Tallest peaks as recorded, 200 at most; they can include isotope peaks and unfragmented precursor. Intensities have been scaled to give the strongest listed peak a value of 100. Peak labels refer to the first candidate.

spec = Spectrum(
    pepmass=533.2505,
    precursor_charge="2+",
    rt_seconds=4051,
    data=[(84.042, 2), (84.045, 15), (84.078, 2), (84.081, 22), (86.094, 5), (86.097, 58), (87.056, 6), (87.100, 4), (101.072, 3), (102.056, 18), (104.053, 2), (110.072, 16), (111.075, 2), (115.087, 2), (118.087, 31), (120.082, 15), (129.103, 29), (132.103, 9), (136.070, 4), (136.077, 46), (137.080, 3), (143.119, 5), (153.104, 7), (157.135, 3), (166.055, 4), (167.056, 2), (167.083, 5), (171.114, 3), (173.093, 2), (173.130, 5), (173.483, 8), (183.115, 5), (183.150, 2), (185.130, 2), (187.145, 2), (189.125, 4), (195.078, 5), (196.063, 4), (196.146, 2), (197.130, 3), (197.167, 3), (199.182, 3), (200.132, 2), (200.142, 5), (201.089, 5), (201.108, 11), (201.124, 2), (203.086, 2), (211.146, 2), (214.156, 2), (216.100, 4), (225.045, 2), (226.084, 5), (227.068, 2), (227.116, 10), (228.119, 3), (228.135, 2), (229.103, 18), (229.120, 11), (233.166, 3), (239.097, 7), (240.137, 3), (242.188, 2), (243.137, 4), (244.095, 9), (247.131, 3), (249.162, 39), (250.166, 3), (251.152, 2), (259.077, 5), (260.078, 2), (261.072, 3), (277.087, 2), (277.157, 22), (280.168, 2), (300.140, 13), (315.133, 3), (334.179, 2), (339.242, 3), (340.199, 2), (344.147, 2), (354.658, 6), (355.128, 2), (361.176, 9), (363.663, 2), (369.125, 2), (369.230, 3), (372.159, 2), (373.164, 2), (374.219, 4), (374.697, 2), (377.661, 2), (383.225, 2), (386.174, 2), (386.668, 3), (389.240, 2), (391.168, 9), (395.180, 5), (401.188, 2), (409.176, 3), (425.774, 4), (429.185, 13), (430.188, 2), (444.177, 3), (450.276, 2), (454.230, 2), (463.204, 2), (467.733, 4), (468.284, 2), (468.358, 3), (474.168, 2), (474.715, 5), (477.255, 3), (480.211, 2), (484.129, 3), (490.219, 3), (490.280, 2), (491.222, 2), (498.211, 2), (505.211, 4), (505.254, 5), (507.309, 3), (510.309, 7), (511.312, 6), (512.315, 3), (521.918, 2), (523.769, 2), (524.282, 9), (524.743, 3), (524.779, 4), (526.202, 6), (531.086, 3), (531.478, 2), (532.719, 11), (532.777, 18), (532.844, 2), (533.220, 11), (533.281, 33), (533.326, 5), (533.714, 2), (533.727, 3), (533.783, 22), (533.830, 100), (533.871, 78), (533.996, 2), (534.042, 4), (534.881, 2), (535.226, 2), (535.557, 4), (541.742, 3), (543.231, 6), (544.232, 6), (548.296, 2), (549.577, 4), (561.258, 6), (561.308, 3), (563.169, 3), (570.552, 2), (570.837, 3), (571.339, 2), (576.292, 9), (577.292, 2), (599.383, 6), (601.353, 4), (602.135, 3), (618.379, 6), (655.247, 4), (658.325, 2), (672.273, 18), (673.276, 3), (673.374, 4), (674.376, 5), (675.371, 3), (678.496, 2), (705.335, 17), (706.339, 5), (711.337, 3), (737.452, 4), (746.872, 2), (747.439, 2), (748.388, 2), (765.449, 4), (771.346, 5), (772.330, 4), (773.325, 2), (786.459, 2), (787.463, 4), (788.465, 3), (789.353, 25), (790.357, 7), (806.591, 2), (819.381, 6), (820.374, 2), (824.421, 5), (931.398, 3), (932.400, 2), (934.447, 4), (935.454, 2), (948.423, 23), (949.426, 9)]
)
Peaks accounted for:
| m/z | ion |
|---|---|
| 118.087 | y1 |
| 247.131 | y2 |
| 361.176 | y3 |
| 490.219 | y4 |
| 561.258 | y5 |
| 789.353 | y7 |
| 277.157 | b2 |
| 505.254 | b4 |
| 576.292 | b5 |
| 705.335 | b6 |
| 819.381 | b7 |
| 948.423 | b8 |
| 229.120 | y2-H2O |
| 344.147 | y3-NH3 |
| 771.346 | y7-H2O |
| 772.330 | y7-NH3 |
| 931.398 | b8-NH3 |
| 249.162 | a2 |
| 477.255 | a4 |
| 548.296 | a5 |
| 524.743 | parent-NH3^2 |
| 300.140 | internal PMA |
| 315.133 | internal AEN |
| 429.185 | internal PMAE |
| 444.177 | internal AENE |
| 543.231 | internal PMAEN |
| 672.273 | internal PMAENE |
| 84.045 | imm. E-H2O |
| 86.097 | imm. L/I |
| 87.056 | imm. N |
| 102.056 | imm. E |
| 104.053 | imm. M |
| 136.077 | imm. Y |
| 87.100 | imm. L/I iso1 |
| 137.080 | imm. Y iso1 |
| 250.166 | a2 iso1 |
| 430.188 | internal PMAE iso1 |
| 491.222 | y4 iso1 |
| 577.292 | b5 iso1 |
| 673.276 | internal PMAENE iso1 |
| 706.339 | b6 iso1 |
| 790.357 | y7 iso1 |
| 932.400 | b8-NH3 iso1 |
| 949.426 | b8 iso1 |
Candidate peptides:
#1 YLPMAENEV (very strong, 99%)
Chemical formula: C47H72N10O16S
Calculated monoisotopic mass: 1064.4848 Da
Precursor error: +1.5 ppm
Share of listed intensity explained: 35%
Cleavages seen: 6 of 8
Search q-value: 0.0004
Source protein: Molybdopterin synthase catalytic subunit (MOCS2, O96007)
Location: 95-103
Taxon: Homo sapiens
Measured neutral mass: 1064.486 Da
Order not shown by the fragments: Y1-L2, P3-M4
Probably mixed in: EM[Oxidation]LYGLIHA (2+), giving y2 227.116, b2 277.087, y3 340.199, y5 510.309, y6 673.374, y7 786.459

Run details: Biological source: Homo sapiens. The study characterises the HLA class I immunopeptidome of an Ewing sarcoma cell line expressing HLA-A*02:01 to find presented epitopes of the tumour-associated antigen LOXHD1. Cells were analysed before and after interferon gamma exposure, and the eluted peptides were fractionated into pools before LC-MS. The sample: run type: fraction series; strain: SK-N-MC expressing HLA-A*02:01; material: cells; health: Ewing sarcoma; treatment: interferon gamma; dose: 100 IU/mL; time: 24 h; extract: HLA class I peptides (bb7.2 immunoprecipitation); fraction: 8. Peptides analyzed as is, no protease digest. Instrument = Orbitrap Fusion; fragmentation = HCD.